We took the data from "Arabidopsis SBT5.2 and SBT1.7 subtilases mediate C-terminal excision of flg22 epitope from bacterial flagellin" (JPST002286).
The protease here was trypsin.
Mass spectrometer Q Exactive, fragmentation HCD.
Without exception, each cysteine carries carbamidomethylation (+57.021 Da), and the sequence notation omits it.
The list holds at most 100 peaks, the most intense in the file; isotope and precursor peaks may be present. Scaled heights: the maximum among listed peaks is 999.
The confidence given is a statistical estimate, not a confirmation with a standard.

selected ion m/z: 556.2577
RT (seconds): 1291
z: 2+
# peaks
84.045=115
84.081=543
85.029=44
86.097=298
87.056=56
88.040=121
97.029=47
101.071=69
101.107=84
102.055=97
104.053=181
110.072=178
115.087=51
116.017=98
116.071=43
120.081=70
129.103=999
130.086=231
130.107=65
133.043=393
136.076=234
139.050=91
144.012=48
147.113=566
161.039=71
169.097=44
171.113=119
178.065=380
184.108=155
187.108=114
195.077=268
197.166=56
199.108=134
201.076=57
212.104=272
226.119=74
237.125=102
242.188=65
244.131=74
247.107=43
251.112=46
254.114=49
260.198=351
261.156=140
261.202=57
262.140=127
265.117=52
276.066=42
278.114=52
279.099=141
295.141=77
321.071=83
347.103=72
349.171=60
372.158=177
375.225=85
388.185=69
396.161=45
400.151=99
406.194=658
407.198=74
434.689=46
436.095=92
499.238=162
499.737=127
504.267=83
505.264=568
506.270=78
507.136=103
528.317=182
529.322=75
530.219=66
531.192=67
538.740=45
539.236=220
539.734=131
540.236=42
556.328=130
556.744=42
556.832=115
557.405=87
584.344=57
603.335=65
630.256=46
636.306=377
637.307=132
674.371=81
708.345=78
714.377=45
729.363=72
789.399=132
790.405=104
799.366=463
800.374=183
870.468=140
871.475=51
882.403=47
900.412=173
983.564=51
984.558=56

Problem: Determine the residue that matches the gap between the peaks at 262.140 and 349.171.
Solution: The step is 87.031; serine (S) has residue mass 87.032 and matches it.

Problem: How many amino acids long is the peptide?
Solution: Its length is 10 residues.

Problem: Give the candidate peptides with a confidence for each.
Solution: NPTYMVGSDK 99%

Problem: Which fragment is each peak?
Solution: [(84.081, "K-NH3 immonium"), (87.056, "a1"), (88.040, "D immonium"), (101.107, "K immonium"), (104.053, "M immonium"), (129.103, "y1-H2O"), (130.086, "y1-NH3"), (130.107, "y1-H2O iso1"), (136.076, "Y immonium"), (147.113, "y1"), (184.108, "a2"), (195.077, "b2-NH3"), (212.104, "b2"), (244.131, "y2-H2O"), (262.140, "y2"), (295.141, "b3-H2O"), (349.171, "y3"), (388.185, "y4-H2O"), (396.161, "int. TYM"), (406.194, "y4"), (407.198, "y4 iso1"), (499.238, "y9++"), (499.737, "y9++ iso1"), (505.264, "y5"), (506.270, "y5 iso1"), (636.306, "y6"), (637.307, "y6 iso1"), (799.366, "y7"), (800.374, "y7 iso1"), (882.403, "y8-H2O"), (900.412, "y8")]
Likely co-fragmented peptide: CCDAVEDIK, charge 2, m/z 555.23; its peaks: y2 260.198, b2 321.071, y3 375.225, b3 436.095, y4 504.267, b4 507.136, y5 603.335, y6 674.371, y7 789.399